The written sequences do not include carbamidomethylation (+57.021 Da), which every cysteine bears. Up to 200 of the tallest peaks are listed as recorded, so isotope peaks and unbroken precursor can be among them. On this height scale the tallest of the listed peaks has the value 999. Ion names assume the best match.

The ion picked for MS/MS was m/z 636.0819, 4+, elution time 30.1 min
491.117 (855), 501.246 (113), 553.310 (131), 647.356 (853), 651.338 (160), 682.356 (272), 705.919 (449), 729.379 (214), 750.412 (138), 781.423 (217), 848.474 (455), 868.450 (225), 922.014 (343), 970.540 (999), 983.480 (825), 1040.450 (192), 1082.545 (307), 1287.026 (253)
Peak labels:
y4 553.310
y5 682.356
y6 781.423
y7 868.450
y8 983.480
y9 1082.545
Putative IDs:
- LGWTYRPLEETLVDSVESYRK (0.90)
Modified residues: none | Molecular formula: C115H177N29O36 | Calculated mass: 2540.2911 Da | Bonds covered: 6 of 20 | Observed mass: 2540.298 Da | Order not shown by the fragments: L1-L12, S18-K21

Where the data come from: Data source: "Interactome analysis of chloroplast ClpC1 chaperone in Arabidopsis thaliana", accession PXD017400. The sample was prepared from Arabidopsis thaliana. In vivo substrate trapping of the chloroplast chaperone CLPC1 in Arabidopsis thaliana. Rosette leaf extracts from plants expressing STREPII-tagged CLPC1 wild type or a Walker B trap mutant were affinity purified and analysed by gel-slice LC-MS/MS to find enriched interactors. The sample: material: rosette leaf, StrepTactin affinity eluate. The digesting enzyme was trypsin. MS/MS acquired on Q Exactive.